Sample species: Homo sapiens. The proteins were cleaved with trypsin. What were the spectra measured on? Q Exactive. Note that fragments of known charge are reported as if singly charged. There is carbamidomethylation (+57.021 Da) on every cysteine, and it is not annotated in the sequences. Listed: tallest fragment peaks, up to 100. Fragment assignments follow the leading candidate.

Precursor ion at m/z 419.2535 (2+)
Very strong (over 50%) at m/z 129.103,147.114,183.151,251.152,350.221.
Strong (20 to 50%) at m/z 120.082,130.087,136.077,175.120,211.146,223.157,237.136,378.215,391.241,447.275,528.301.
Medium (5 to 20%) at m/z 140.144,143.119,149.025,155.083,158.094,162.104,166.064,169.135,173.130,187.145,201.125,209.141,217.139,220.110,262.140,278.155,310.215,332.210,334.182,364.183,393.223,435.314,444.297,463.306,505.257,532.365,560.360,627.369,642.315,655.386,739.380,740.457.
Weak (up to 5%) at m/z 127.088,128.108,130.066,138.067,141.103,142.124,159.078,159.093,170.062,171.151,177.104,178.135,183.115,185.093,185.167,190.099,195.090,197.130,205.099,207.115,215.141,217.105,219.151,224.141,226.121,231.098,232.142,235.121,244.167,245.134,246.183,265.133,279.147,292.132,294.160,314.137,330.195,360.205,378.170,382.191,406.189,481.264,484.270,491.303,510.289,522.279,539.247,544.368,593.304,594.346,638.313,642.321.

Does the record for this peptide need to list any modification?
No, nothing to report.

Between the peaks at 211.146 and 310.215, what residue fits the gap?
Observed 99.069, residue mass 99.068, matched to valine (V).

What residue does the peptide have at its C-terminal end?
Lysine, written K.

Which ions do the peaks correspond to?
m/z 129.103: y1-H2O
m/z 130.087: y1-NH3
m/z 147.114: y1
m/z 183.151: a2
m/z 211.146: b2
m/z 224.141: b4^2
m/z 278.155: y2
m/z 310.215: b3
m/z 350.221: internal LVH
m/z 382.191: internal HLM
m/z 391.241: y3
m/z 447.275: b4
m/z 463.306: internal LVHL
m/z 481.264: internal VHLM
m/z 510.289: y4-H2O
m/z 528.301: y4
m/z 532.365: a5
m/z 560.360: b5
m/z 627.369: y5
m/z 740.457: y6

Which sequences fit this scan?
PLVHLMK
Probability correct: 99%
Runners-up: n/a

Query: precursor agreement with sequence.
Referenced to the computed m/z of 419.2544, the error is -2.1 ppm.

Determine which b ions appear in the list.
b2, b3, b4 and b5.

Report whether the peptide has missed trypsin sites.
No, none.

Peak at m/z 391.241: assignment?
m/z 391.241 is assigned as y3, that is, the last 3 residues (LMK), charge 1+.